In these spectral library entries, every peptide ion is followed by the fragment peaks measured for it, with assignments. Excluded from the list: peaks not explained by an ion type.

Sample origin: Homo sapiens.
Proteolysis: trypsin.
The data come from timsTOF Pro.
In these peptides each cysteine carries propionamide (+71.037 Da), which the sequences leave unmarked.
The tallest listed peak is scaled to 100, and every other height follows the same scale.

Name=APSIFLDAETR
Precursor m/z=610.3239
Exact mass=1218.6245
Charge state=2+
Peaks
Peak: 851.425 / 100 <y7>
Peak: 704.357 / 50 <y6>
Peak: 1051.543 / 45 <y9>
Peak: 591.273 / 37 <y5>
Peak: 476.247 / 24 <y4>
Peak: 964.506 / 22 <y8>
Peak: 256.133 / 17 <b3>
Peak: 298.176 / 16 <int(PSI)>
Peak: 601.318 / 10 <precursor-H2O^2>
Peak: 1148.607 / 8 <y10>
Est. probability: 0.99